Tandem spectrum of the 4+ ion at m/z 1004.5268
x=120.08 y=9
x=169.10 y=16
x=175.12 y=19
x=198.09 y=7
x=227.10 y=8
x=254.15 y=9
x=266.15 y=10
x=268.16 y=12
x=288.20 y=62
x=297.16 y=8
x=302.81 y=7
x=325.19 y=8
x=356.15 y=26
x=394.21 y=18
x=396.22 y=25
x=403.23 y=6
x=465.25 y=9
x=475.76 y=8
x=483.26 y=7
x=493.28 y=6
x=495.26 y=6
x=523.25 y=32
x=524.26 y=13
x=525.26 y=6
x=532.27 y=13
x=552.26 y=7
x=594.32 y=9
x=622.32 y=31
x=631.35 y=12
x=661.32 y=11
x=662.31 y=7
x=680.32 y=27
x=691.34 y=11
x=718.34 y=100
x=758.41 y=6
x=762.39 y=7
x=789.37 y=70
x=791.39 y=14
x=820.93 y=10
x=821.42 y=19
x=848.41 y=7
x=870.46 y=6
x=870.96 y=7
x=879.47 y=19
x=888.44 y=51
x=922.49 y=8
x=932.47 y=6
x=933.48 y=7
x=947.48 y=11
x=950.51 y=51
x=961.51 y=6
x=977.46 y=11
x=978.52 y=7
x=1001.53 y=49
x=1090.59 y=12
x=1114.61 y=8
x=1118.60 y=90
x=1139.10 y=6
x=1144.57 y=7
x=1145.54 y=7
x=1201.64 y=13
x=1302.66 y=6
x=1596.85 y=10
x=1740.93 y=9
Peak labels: y1 (175.12), y2 (288.20), y3 (403.23), y4 (532.27), y5 (661.32), y6 (718.34), y7 (789.37), y8 (888.44), y9 (1001.53), y10 (1114.61), y11 (1201.64), y15 (1596.85), b5 (631.35), b7 (879.47), b8 (950.51), b8 2+ (475.76), b10 (1118.60), b15 2+ (820.93), b16 2+ (870.46), b2-NH3 2+ (120.08), b8-NH3 (933.48), internal AP (169.10), internal PE (227.10), internal PVG (254.15), internal PAP (266.15), internal PAV (268.16), internal PAQ (297.16), internal PEE (356.15), internal PPAQ (394.21), internal PAVQ (396.22), internal PAVQS (483.26), internal PVGAPA (493.28), internal FVTF (495.26), internal PPAQE (523.25), internal PEEPV (552.26), internal PPAQEV (622.32), b15 2+ iso1 (821.42), b16 2+ iso1 (870.96)
Assignment: RVEFVTFAPAPPAQEVPEEPVGAPAVQSILVAGEEDIR (0.90)
Elemental formula: C181H284N46O57 | Calculated mass: 4014.0738 Da | Matched intensity: 79% | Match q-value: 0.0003 | Observed mass: 4014.078 Da | Order not shown by the fragments: R1-V5, T6-F7, P9-A10, P11-E15, P17-A23, P24-Q27

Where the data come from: The study's record names Mus musculus and Rattus norvegicus. Protease for the digest: trypsin.